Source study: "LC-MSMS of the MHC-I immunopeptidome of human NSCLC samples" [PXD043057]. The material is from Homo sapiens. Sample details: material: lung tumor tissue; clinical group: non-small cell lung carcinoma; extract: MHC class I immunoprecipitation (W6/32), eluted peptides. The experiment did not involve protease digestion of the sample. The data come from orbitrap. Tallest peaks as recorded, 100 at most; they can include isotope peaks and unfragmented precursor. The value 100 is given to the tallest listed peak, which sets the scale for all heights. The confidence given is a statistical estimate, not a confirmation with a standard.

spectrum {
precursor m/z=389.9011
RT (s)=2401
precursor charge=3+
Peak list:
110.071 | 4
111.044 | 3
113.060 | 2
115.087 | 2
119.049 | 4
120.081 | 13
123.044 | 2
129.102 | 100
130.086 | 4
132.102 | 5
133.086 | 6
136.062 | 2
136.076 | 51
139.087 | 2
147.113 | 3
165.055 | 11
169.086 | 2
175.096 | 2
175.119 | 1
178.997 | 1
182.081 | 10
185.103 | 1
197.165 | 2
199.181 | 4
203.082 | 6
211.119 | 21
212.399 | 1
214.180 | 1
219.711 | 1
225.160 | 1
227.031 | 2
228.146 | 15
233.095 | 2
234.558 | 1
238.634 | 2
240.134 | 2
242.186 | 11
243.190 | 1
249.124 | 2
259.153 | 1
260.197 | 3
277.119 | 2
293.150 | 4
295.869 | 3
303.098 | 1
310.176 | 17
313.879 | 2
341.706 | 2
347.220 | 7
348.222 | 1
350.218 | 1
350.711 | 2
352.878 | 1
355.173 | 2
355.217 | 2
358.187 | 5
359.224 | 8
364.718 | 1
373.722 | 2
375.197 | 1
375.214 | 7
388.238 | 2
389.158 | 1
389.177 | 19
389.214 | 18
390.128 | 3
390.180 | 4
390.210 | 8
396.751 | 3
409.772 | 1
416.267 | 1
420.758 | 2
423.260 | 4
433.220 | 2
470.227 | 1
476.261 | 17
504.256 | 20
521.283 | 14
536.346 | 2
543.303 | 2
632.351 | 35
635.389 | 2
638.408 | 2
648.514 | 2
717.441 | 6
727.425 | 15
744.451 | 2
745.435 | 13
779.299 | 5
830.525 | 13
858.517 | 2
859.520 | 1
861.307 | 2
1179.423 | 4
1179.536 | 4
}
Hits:
1. ARFEKILKY (high, 99%)
Modifications: none | Molecular formula: C56H90N14O13 | Calculated monoisotopic mass: 1166.6812 Da | Precursor mass error: +0.2 ppm | Protein: PiggyBac transposable element-derived protein 5 (PGBD5, Q8N414) | Location: 206-214 | Taxon: Homo sapiens | Stretches of unproven order: A1-R2
Peaks accounted for: 120.081: imm. F, 136.076: imm. Y, 182.081: y1, 211.119: b2-NH3, 228.146: b2, 242.186: internal-KI, 243.190: internal-KI isotope, 249.124: internal-FE-CO, 277.119: internal-FE, 293.150: y2-NH3, 310.176: y2, 347.220: a3, 348.222: a3 isotope, 358.187: b3-NH3, 375.214: b3, 388.238: y6-H2O++, 420.758: b7-H2O++, 423.260: y3, 433.220: internal-RFE, 476.261: a4, 504.256: b4, 536.346: y4, 632.351: b5, 717.441: a6, 727.425: b6-H2O, 745.435: b6, 830.525: a7, 858.517: b7, 859.520: b7 isotope